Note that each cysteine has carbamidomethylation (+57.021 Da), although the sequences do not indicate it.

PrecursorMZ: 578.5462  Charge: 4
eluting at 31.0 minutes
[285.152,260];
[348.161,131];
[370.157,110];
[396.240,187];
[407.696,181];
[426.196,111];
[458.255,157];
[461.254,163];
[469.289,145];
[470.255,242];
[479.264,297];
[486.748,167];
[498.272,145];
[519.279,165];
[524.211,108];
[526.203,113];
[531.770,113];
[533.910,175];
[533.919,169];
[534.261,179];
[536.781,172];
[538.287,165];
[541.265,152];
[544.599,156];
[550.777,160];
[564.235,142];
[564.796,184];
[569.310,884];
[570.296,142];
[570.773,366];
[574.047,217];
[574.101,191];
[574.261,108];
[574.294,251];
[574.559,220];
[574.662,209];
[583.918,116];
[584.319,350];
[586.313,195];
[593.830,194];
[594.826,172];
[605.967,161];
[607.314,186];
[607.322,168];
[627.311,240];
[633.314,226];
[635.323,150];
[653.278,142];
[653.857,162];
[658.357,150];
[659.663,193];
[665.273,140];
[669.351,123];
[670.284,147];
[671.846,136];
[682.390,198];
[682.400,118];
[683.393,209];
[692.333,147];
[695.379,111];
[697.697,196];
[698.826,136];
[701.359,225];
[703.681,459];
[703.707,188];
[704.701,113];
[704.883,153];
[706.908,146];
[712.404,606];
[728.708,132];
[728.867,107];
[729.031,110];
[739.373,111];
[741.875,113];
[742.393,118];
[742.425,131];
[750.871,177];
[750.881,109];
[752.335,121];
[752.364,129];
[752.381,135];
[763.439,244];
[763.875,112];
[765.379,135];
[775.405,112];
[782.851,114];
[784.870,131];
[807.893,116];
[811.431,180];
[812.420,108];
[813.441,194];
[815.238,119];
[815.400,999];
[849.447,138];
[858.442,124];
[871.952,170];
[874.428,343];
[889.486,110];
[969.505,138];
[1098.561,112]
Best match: RAPATSKPQEFEGTEIHLDGK
Match confidence: 90%
PTMs: none
Chemical formula: C100H159N29O34
Theoretical neutral mass: 2310.1604 Da
Backbone bonds with an ion: 9 of 20
Protein's organism: Candidatus Lokiarchaeum
Neutral mass: 2310.156 Da
Peaks accounted for:
285.15 y5 2+
396.24 b4
479.26 b5-H2O
533.92 y14 3+
541.27 y10-NH3 2+
569.31 y5
574.05 precursor-H2O 4+
574.29 precursor-NH3 4+
584.32 b6
607.32 b11 2+
627.31 b17 3+
671.85 b12 2+
682.39 y6
695.38 b7-NH3
712.40 b7
741.88 b14-H2O 2+
750.87 b14 2+
811.43 y7
815.40 b15 2+
871.95 b16 2+
969.51 y9
1098.56 y10

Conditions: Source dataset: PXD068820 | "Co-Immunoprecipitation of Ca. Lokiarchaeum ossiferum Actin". The biological material was derived from Candidatus Lokiarchaeum ossiferum. Mild formaldehyde crosslinking, detergent lysis, anti-Lokiactin or IgG magnetic-bead IP; on-bead LysC/trypsin digestion, C18 StageTips; nanoLC (Aurora C18, 60 min gradient) on timsTOF HT in DDA-PASEF mode; FragPipe label-free quantification. Enzymatic digestion was performed using trypsin. Acquisition was done on timsTOF HT.